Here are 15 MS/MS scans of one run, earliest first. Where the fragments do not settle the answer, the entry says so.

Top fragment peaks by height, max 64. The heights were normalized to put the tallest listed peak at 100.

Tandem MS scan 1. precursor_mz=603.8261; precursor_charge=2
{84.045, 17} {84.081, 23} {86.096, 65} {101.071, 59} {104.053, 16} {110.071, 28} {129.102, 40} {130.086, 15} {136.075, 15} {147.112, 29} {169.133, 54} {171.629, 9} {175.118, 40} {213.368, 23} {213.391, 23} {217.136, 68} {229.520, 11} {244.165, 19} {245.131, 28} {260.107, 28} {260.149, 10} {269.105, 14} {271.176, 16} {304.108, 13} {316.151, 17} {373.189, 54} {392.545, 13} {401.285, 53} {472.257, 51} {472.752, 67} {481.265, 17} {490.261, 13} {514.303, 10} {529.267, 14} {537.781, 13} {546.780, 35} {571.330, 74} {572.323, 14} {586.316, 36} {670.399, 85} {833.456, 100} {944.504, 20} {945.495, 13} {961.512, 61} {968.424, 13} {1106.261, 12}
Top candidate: IMQYVGNRPK isolated at M+1, confident, 99%
Share of listed intensity explained: 65%; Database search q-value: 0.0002
Peak annotations: 833.456: y7; 670.399: y6; 571.330: y5; 217.136: a2; 472.752: y8-NH3++; 86.096: imm(L/I); 961.512: y8; 101.071: imm(Q); 373.189: b3; 129.102: y1-H2O; 546.780: y9++; 147.112: y1; 245.131: b2; 260.107: internal-MQ; 84.081: imm(K-NH3); 944.504: y8-NH3; 244.165: y2; 84.045: imm(Q-NH3); 481.265: y8++; 104.053: imm(M); 130.086: y1-NH3; 136.075: imm(Y); 514.303: y4

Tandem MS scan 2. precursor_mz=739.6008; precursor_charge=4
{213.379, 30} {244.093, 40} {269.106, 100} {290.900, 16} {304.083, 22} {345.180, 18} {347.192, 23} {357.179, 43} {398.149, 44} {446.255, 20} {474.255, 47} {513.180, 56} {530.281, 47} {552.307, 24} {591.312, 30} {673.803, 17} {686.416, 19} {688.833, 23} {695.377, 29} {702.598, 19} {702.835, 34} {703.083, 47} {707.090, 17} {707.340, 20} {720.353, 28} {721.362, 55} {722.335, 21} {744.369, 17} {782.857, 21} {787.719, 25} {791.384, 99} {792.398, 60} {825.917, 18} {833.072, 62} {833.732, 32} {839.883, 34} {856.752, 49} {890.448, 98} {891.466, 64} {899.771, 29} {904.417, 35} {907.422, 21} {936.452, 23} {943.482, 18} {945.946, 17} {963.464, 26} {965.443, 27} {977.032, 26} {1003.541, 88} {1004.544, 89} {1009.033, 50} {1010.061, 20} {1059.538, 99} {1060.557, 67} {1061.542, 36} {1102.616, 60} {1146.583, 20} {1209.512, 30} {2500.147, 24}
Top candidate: GAQEAHEAIRPTDMGNQ(deam)SPSLERDQSK isolated at M+2, possible, 50%; GAQEAHEAIRPTDMGNQSPSLERDQSK isolated at M+3, unlikely, 25%; GAQEAHEAIRPTDMGN(deam)QSPSLERDQSK isolated at M+2, unlikely, 10%
Deamidation and a 13C precursor both add about 1 Da.
Protein: DNA topoisomerase 1 (topA, A0A1H4JXZ1)
Peak annotations under the best match: 1059.538: y9; 833.072: y22+++; 856.752: y23+++; 530.281: y9++; 904.417: b17++; 839.883: b16++; 899.771: y24+++; 688.833: b13++; 936.452: b26+++; 782.857: b15++; 907.422: b9; 707.340: y25++++ iso1; 1146.583: y10; 345.180: y3-NH3; 945.946: y17++; 744.369: y20+++; 707.090: y25++++

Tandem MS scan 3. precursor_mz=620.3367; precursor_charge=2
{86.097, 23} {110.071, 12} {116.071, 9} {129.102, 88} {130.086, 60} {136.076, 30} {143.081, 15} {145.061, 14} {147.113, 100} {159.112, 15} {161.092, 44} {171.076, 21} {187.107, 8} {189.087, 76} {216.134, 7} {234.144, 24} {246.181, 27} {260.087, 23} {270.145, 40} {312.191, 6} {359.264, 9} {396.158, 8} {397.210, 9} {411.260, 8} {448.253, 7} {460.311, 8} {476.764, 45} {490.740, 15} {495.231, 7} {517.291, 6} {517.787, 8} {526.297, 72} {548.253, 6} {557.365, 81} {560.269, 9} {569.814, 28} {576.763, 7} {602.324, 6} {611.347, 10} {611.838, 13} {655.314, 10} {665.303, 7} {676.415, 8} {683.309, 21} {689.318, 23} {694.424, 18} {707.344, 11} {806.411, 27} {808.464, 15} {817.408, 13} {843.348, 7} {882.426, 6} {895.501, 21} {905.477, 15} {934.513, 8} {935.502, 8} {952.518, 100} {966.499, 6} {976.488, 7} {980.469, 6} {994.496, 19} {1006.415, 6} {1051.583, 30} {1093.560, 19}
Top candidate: TSVGSNHPTLVK, confident, 99%
Share of listed intensity explained: 78%; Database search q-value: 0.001; Cleavage: one end was not made by the enzyme
Peak annotations: 952.518: y9; 147.113: y1; 129.102: y1-H2O; 557.365: y5; 189.087: b2; 526.297: y10++; 130.086: y1-NH3; 476.764: y9++; 161.092: a2; 270.145: b3-H2O; 1051.583: y10; 569.814: y11++; 246.181: y2; 86.097: imm(L/I); 895.501: y8; 683.309: b7; 171.076: b2-H2O; 1093.560: b11; 994.496: b10; 694.424: y6; 159.112: internal-SV-CO; 808.464: y7; 145.061: internal-GS; 110.071: imm(H); 655.314: a7; 359.264: y3; 676.415: y6-H2O; 935.502: y9-NH3; 460.311: y4; 934.513: y9-H2O; 517.787: y10-NH3++; 187.107: internal-SV; 411.260: internal-PTLV; 448.253: y8++; 976.488: b10-H2O; 665.303: b7-H2O; 517.291: y10-H2O++; 966.499: a10; 312.191: internal-PTL

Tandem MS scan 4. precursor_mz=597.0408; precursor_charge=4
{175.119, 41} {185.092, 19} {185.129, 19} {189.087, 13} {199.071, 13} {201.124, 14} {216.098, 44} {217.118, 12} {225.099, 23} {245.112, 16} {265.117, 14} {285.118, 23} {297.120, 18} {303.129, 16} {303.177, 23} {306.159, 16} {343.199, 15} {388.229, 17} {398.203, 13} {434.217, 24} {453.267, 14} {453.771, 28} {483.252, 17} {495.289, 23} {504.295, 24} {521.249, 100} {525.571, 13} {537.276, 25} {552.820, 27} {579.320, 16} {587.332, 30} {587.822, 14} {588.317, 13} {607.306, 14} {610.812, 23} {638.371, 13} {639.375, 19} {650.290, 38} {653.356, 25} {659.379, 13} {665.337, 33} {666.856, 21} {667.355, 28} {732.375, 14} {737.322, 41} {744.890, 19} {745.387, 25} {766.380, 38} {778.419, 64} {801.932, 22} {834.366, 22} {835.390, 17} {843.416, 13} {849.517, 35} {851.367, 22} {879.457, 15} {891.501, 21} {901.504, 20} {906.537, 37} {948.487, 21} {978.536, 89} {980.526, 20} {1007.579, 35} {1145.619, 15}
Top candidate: KDVYTKEDLAGIEANSESMQR isolated at M+1, confident, 99%
Share of listed intensity explained: 24%; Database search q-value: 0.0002
Peak annotations: 521.249: y4; 175.119: y1; 737.322: y6; 650.290: y5; 667.355: b12++; 434.217: y3; 303.177: y2; 610.812: b11++; 851.367: y7; 343.199: b3; 607.306: b5

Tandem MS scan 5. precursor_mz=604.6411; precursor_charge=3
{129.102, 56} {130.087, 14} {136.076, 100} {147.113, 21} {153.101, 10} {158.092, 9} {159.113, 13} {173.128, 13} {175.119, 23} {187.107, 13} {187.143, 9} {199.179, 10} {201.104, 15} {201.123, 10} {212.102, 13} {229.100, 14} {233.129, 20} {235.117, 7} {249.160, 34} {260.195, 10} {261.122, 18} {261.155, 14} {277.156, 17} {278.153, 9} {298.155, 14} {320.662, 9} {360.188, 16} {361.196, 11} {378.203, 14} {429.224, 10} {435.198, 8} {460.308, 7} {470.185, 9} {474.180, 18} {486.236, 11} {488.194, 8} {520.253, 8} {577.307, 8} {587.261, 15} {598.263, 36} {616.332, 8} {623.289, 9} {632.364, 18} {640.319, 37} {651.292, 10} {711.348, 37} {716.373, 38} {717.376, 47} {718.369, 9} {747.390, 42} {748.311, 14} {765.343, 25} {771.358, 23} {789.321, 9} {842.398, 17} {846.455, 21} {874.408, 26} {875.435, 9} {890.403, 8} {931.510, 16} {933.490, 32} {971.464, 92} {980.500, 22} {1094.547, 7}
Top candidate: KYPMMNISVDGDTVIK isolated at M+1, confident, 99%
Share of listed intensity explained: 32%; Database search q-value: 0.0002
Peak annotations: 136.076: imm(Y); 129.102: y1-H2O; 747.390: y7; 933.490: y9; 765.343: b6; 147.113: y1; 846.455: y8; 474.180: internal-PMMN; 632.364: y6; 748.311: b6-NH3; 130.087: y1-NH3; 260.195: y2; 651.292: b5; 520.253: b4; 460.308: y4

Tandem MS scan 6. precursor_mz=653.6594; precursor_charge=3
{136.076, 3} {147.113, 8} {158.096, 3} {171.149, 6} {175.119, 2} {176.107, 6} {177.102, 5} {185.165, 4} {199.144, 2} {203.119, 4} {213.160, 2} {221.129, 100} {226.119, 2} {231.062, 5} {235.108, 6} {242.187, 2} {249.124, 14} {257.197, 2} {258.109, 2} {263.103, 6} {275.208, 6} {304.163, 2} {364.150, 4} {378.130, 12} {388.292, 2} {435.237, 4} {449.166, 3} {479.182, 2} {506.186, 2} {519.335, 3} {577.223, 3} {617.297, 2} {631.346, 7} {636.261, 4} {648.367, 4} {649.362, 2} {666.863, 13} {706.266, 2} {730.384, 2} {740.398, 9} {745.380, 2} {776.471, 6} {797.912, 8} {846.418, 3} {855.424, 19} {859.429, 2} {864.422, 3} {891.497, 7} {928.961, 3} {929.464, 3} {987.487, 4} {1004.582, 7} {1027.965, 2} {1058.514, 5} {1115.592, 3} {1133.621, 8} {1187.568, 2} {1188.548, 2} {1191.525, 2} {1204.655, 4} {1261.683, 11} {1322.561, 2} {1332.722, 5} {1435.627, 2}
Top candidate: TFDDFAGAEIDKEMLKK isolated at M+1, confident, 99%
Share of listed intensity explained: 75%; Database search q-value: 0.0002
Peak annotations: 221.129: a2; 855.424: y15++; 249.124: b2; 666.863: y12++; 378.130: internal-FDD; 1261.683: y11; 740.398: y13++; 1133.621: y9; 147.113: y1; 797.912: y14++; 891.497: y7; 631.346: y11++; 1004.582: y8; 275.208: y2; 776.471: y6; 263.103: internal-FD; 235.108: internal-FD-CO; 1332.722: y12; 231.062: internal-DD; 1204.655: y10; 364.150: b3; 929.464: y16++ iso1; 519.335: y4; 846.418: y15-H2O++; 449.166: internal-DDFA; 928.961: y16++; 257.197: y2-H2O; 242.187: internal-LK; 388.292: y3; 258.109: internal-GAE; 479.182: b4

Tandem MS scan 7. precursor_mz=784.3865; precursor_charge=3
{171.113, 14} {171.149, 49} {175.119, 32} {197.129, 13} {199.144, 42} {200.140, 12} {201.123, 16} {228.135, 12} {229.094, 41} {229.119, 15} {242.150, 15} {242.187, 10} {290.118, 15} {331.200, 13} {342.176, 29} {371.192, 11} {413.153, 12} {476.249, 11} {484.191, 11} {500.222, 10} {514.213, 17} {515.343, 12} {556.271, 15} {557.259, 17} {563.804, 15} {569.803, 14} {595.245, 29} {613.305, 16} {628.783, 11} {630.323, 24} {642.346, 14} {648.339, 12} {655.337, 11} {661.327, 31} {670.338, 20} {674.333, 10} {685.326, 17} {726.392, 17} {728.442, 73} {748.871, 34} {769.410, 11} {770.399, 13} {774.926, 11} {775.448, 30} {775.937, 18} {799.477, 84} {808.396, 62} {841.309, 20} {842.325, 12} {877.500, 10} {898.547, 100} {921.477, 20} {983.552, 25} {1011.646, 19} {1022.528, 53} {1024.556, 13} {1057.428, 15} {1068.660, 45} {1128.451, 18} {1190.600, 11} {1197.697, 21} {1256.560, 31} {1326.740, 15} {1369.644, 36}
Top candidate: NNIANFGGDPNNVTIFGQSGGGAK isolated at M+2, probable, 85%
Share of listed intensity explained: 19%; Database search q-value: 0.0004
Peak annotations: 808.396: y9; 1022.528: y11; 229.094: b2; 661.327: y8; 342.176: b3; 921.477: y10; 201.123: y2-NH3; 200.140: y2-H2O; 476.249: y6; 674.333: b6

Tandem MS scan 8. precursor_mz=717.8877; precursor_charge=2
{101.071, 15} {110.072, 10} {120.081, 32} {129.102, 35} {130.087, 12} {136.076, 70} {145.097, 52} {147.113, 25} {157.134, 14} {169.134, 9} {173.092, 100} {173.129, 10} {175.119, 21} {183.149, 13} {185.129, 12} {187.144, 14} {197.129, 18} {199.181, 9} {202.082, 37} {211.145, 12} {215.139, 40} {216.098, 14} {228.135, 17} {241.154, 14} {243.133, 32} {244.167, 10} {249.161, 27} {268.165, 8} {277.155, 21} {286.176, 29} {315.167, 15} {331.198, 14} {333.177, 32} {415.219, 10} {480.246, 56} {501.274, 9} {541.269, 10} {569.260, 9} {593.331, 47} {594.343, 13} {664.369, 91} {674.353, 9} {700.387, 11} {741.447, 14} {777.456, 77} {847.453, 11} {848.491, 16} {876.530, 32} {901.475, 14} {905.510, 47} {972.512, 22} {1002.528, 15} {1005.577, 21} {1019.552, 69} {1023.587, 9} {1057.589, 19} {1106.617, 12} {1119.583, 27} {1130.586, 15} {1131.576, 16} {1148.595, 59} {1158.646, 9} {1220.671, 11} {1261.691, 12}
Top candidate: TAIENGAIALFGEK isolated at M+1, confident, 99%
Share of listed intensity explained: 62%; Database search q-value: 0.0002
Peak annotations: 173.092: b2; 664.369: y6; 777.456: y7; 1019.552: y10; 1148.595: y11; 480.246: y4; 145.097: a2; 905.510: y9; 593.331: y5; 215.139: internal-IE-CO; 129.102: y1-H2O; 243.133: internal-IE; 120.081: imm(F); 333.177: y3; 286.176: b3; 147.113: y1; 848.491: y8; 1131.576: y11-NH3; 315.167: y3-H2O; 1002.528: y10-NH3; 1130.586: y11-H2O; 157.134: internal-AI-CO; 130.087: y1-NH3; 185.129: internal-AI; 1261.691: y12; 415.219: b4; 501.274: y10-H2O++; 569.260: b6-NH3; 268.165: b3-H2O

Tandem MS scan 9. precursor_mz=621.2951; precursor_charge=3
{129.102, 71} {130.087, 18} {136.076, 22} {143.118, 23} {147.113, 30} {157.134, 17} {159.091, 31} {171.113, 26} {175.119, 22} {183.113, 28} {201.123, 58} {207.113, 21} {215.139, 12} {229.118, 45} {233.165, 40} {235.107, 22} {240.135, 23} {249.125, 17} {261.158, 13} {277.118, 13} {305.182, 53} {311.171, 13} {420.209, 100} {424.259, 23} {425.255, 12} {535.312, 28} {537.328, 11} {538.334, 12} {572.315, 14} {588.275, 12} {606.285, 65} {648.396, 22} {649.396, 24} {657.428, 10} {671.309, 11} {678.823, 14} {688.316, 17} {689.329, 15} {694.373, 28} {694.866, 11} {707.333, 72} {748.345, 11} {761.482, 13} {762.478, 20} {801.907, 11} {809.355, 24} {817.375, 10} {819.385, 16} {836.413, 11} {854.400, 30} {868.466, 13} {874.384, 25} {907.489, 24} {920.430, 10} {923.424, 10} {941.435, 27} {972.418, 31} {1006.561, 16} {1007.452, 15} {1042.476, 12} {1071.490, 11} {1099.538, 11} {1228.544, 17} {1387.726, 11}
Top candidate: LDFEKDATSFTWN(deam)GTK isolated at M+1, likely, 80%
Peak annotations: 420.209: y4; 707.333: y6; 129.102: y1-H2O; 606.285: y5; 201.123: a2; 305.182: y3; 229.118: b2; 159.091: imm(W); 854.400: y7; 147.113: y1; 941.435: y8; 874.384: y15++; 235.107: internal-SF; 207.113: internal-SF-CO; 130.087: y1-NH3; 249.125: internal-FT; 1228.544: y11; 819.385: b7; 1007.452: b9; 689.329: y6-H2O; 678.823: y12++; 277.118: internal-FE; 588.275: y5-H2O; 1042.476: y9; 748.345: b6; 920.430: b8; 923.424: y8-H2O

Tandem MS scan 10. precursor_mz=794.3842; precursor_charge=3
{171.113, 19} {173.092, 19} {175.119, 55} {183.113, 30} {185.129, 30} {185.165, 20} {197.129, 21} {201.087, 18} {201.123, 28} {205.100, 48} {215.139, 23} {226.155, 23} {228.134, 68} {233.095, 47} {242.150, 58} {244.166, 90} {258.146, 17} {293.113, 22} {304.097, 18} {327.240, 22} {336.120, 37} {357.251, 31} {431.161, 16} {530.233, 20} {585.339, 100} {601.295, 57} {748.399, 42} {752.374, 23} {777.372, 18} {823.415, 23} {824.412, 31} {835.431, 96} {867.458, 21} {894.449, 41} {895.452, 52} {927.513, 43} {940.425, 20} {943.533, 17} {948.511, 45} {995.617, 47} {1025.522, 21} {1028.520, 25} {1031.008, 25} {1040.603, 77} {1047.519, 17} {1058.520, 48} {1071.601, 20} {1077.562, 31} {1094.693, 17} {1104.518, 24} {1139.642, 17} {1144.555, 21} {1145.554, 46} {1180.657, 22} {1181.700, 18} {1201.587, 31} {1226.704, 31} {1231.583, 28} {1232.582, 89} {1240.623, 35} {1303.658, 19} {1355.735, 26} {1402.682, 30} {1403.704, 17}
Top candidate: ATISTMDGYTVYEISYPALER isolated at M+1, probable, 90%
Share of listed intensity explained: 22%; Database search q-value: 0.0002
Peak annotations: 585.339: y5; 835.431: y7; 175.119: y1; 948.511: y8; 748.399: y6; 336.120: internal-DGY; 1240.623: y10; 1077.562: y9; 173.092: b2; 304.097: internal-MDG

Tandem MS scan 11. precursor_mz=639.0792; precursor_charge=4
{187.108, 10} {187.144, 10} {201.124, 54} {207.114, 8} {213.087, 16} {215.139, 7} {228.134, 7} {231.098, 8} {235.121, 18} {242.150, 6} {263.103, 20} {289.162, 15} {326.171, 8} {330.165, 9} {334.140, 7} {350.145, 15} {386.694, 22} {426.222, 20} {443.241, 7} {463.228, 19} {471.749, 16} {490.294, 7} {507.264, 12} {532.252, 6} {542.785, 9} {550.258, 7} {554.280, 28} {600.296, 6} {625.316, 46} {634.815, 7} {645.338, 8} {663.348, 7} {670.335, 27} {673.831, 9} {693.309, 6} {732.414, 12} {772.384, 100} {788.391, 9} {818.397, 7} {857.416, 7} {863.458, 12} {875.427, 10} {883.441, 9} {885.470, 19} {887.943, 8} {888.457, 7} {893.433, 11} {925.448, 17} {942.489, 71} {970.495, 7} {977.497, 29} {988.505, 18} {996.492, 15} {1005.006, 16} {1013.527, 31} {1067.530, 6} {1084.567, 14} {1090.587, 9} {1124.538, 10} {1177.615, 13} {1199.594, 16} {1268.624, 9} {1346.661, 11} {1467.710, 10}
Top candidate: TVETIPHDISIFDAAGIFAQHNR isolated at M+1, confident, 99%
Share of listed intensity explained: 77%; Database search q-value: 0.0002; Protein: CBS domain-containing protein (SAMN05192540_1454, A0A1H4LXT6)
Peak annotations: 772.384: y6; 942.489: y8; 201.124: b2; 625.316: y5; 1013.527: y9; 554.280: y4; 670.335: y18+++; 386.694: y6++; 426.222: y3; 263.103: internal-FD; 463.228: y8-NH3++; 885.470: y7; 988.505: b9-H2O; 235.121: internal-PH; 471.749: y8++; 213.087: internal-ET-H2O; 1199.594: y11; 1005.006: y18++; 350.145: internal-PHD; 996.492: y9-NH3; 289.162: y2; 1084.567: y10; 507.264: y9++; 1346.661: y12; 893.433: b8; 875.427: b8-H2O; 187.144: internal-TI-CO; 542.785: y10++; 673.831: y12++; 330.165: b3; 231.098: internal-ET; 887.943: y16++; 443.241: y7++; 215.139: internal-TI; 550.258: internal-PHDIS; 663.348: internal-PHDISI; 334.140: internal-FDA; 600.296: y11++; 1067.530: y10-NH3; 242.150: internal-AGI

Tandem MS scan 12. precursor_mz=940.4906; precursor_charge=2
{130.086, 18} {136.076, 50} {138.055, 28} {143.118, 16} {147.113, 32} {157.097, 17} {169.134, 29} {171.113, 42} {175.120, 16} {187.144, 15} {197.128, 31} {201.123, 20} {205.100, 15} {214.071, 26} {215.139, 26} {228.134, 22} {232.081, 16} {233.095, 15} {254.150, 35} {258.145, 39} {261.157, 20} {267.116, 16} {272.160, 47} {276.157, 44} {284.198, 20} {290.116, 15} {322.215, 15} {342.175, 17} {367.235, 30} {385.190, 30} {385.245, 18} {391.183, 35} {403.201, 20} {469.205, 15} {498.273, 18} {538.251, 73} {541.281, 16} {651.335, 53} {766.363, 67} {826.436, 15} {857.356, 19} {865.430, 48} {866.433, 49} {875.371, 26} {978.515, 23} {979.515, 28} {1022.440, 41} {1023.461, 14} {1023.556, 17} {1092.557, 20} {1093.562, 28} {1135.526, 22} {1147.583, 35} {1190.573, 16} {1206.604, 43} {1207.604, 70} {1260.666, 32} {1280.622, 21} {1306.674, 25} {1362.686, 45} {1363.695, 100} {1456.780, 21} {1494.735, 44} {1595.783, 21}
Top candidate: IGLTMGVNNLVDIFDEK isolated at M+2, likely, 80%; IGLTMGVN(deam)NLVDIFDEK isolated at M+1, unlikely, 15%
Deamidation and a 13C precursor both add about 1 Da.
Peak annotations under the best match: 1363.695: y12 iso1; 538.251: y4; 1207.604: y10 iso1; 766.363: y6; 651.335: y5; 866.433: y7 iso1; 865.430: y7; 272.160: internal-GLT; 1362.686: y12; 276.157: y2; 1206.604: y10; 171.113: b2; 258.145: y2-H2O; 254.150: internal-GLT-H2O; 391.183: y3; 147.113: y1; 367.235: b4-H2O; 979.515: y8 iso1; 1093.562: y9 iso1; 978.515: y8; 284.198: b3; 1092.557: y9; 403.201: internal-GLTM; 130.086: y1-NH3; 498.273: b5-H2O; 385.245: b4; 342.175: internal-NNL; 143.118: a2; 290.116: internal-TMG

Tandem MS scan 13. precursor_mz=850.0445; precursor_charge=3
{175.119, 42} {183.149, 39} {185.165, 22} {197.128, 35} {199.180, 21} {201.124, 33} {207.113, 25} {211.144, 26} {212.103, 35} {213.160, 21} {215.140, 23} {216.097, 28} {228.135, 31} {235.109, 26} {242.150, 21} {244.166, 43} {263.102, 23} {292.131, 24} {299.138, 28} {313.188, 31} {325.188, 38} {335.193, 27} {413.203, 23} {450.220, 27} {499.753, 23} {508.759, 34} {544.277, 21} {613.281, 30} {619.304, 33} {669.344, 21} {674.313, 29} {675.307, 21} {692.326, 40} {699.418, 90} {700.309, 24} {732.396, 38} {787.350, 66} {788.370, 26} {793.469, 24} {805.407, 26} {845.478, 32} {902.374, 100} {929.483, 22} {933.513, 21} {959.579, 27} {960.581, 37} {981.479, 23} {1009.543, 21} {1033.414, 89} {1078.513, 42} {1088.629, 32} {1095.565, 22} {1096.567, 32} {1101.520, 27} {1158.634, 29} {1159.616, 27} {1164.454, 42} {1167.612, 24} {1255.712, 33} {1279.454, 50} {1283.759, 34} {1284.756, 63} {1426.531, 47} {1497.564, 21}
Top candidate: QAIYTDLQTAFDM(ox)MDSSYDTSK isolated at M+1, probable, 85%
Share of listed intensity explained: 24%; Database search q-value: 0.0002
Peak annotations: 902.374: y8; 1033.414: y9; 787.350: y7; 692.326: b6; 313.188: b3; 613.281: y5; 674.313: b6-H2O; 335.193: y3; 450.220: y4; 805.407: b7; 700.309: y6; 675.307: b6-NH3

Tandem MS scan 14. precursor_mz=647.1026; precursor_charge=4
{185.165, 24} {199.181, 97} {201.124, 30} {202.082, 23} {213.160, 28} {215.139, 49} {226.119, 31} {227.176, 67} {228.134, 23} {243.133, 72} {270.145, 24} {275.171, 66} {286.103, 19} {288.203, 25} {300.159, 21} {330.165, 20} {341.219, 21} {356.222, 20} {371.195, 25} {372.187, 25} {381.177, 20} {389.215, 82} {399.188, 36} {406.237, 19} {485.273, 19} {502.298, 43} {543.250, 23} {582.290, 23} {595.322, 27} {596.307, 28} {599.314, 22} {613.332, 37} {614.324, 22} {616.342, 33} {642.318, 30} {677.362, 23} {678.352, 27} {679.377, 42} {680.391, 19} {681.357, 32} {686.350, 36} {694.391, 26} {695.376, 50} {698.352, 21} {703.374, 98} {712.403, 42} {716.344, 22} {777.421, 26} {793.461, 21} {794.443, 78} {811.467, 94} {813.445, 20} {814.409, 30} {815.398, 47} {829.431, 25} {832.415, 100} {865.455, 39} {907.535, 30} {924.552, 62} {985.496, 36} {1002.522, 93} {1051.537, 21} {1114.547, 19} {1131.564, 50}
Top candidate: ILNANSVVLLESSLEGIESNLNKQ isolated at M+1, confident, 99%
Share of listed intensity explained: 70%; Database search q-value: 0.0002
Peak annotations: 832.415: y7; 703.374: y6; 199.181: a2; 811.467: b8; 1002.522: y9; 389.215: y3; 794.443: b8-NH3; 243.133: internal-LE; 227.176: b2; 275.171: y2; 924.552: b9; 1131.564: y10; 695.376: b7-NH3; 215.139: internal-LE-CO; 502.298: y4; 712.403: b7; 613.332: b6; 686.350: y6-NH3; 985.496: y9-NH3; 616.342: y5; 201.124: internal-SL; 814.409: y7-H2O; 596.307: b6-NH3; 213.160: internal-VL; 595.322: b6-H2O; 694.391: b7-H2O; 372.187: y3-NH3; 185.165: internal-VL-CO; 202.082: internal-NS; 228.134: internal-LN; 599.314: y5-NH3; 300.159: y5-NH3++; 341.219: b3; 793.461: b8-H2O; 330.165: internal-LES; 1114.547: y10-NH3; 485.273: y4-NH3

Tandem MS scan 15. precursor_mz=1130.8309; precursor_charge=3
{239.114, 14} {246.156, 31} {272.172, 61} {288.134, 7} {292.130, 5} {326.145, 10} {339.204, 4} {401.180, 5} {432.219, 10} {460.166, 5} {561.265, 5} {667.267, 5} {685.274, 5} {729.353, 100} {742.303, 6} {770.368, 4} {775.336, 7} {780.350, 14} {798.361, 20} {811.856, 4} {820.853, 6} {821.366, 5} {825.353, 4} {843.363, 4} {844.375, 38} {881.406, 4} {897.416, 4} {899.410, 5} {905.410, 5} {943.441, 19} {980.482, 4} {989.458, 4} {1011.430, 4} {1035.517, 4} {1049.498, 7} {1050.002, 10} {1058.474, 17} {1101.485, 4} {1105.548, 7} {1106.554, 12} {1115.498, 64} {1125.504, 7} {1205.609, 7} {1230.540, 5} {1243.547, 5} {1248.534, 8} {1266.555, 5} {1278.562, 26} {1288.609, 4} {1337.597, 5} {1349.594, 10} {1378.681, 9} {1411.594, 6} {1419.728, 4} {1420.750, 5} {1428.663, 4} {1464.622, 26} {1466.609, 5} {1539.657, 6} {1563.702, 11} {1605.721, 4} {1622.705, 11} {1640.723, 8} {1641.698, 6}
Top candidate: ADGTDGPAITSDFYQTWVDAYGDVDPAEADAR isolated at M+1, confident, 99%
Share of listed intensity explained: 66%; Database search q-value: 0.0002
Peak annotations: 729.353: y7; 1115.498: y11; 844.375: y8; 246.156: y2; 1464.622: y14; 1278.562: y12; 798.361: b9; 943.441: y9; 1058.474: y10; 780.350: b9-H2O; 1622.705: b16-H2O; 1563.702: y15; 1349.594: y13; 432.219: y4; 1640.723: b16; 1248.534: b13; 288.134: internal-TW; 1539.657: b15; 1411.594: b14; 685.274: b8; 292.130: internal-YQ; 401.180: internal-WVD; 667.267: b8-H2O; 899.410: b10; 1230.540: b13-H2O; 561.265: y5; 460.166: b5; 1101.485: b12; 339.204: internal-GPAI; 770.368: a9; 881.406: b10-H2O

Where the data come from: The material is from Maribacter sp. MAR_2009_72. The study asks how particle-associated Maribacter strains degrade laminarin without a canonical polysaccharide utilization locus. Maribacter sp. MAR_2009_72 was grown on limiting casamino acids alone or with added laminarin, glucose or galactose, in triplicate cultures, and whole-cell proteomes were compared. Recorded for this sample: strain: MAR_2009_72 (DSM 29384); material: cells; medium: HaHa_100V with 0.3 g/L casamino acids; treatment: galactose; dose: 2 g/L; time: harvest at OD600 0.25. Protein cleavage by trypsin. How were the spectra acquired? On Q Exactive HF, using HCD.